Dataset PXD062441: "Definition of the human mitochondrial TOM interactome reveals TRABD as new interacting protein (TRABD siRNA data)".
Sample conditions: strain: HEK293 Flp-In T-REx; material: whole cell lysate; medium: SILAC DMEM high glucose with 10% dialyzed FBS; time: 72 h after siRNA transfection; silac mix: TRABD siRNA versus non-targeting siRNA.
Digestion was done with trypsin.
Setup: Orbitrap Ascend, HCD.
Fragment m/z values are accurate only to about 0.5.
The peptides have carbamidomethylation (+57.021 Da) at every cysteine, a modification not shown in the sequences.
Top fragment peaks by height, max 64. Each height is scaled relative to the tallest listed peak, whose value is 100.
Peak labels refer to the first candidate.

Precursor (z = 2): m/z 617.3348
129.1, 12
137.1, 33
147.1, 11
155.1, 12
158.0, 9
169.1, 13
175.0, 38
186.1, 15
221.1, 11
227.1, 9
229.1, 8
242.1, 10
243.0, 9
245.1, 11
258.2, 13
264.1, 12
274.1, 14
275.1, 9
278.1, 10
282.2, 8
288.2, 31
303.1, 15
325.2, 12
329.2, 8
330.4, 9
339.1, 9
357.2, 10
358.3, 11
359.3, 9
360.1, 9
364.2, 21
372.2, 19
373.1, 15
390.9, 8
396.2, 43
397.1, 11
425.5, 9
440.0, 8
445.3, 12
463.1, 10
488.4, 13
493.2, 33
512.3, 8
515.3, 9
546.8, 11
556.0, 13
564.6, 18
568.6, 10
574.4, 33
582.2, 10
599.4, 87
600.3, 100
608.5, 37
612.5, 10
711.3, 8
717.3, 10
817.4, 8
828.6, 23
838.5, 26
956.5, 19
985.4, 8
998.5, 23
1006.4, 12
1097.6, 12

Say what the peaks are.
y1 +K[Label:13C(6)15N(2)] 155.1, y4 +PSG 396.2, y6 +TD 612.5, y7 +V 711.3, y10 +TGE 998.5, y11 +V 1097.6, b8 838.5, y1-H2O 137.1, y3-NH3 282.2, prec-H2O 2+ 608.5, y4 M+1 397.1

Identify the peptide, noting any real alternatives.
  K[Label:13C(6)15N(2)]VTGEVTDPSGK[Label:13C(6)15N(2)] | 99%

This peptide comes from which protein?
Oxysterol-binding protein 1 (OSBP, P22059), residues 626 to 637.

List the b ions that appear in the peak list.
b8.

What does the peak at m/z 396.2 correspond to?
The ion y4 accounts for m/z 396.2: the last 4 residues (PSGK), charge 1+.

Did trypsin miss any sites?
Missed sites: 0.